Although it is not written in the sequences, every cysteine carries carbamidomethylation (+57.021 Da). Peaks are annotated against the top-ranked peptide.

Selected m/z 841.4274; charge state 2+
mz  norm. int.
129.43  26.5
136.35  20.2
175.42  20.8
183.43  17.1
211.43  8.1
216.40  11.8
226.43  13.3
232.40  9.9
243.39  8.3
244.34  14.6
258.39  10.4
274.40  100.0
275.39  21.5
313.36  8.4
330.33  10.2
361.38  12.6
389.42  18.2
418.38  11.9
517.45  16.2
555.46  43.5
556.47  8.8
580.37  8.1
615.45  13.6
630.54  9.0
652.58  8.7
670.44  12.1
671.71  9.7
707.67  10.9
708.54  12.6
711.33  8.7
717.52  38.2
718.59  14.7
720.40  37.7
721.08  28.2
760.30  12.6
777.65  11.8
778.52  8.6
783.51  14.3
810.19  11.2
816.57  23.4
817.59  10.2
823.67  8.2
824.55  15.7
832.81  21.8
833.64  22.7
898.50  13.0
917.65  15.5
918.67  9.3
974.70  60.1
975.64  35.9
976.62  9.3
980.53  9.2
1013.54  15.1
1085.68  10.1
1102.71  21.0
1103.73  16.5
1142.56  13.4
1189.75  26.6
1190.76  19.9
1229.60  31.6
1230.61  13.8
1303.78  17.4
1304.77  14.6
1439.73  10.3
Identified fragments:
274.40	y2 +VR
389.42	y3 +D
517.45	y4 +K
630.54	y5 +I
717.52	y6 +S
816.57	y7 +V
917.65	y8 +T
974.70	y9 +G
1102.71	y10 +Q
1189.75	y11 +S
1303.78	y12 +N
652.58	y12++
580.37	b5
708.54	b6 +Q
1085.68	y10-NH3
832.81	prec-H2O++
718.59	y6 iso1
817.59	y7 iso1
918.67	y8 iso1
975.64	y9 iso1
1103.73	y10 iso1
1190.76	y11 iso1
1304.77	y12 iso1
Possible peptides:
#1 YSQNSQGTVSIKDVR (very high)
Molecular formula: C70H116N22O26
Error: -1.7 ppm
Bond coverage: 11 of 14

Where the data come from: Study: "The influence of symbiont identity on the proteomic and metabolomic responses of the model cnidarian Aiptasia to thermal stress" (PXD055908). Taxon: Exaiptasia diaphana. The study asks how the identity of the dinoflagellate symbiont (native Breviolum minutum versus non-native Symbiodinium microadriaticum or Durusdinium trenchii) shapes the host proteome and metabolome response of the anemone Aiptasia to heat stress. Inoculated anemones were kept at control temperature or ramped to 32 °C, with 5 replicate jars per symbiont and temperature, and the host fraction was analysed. Digestion was done with trypsin. How were the spectra acquired? On Orbitrap Fusion Lumos, using HCD. The fragment scans are low resolution (about ±0.5 m/z).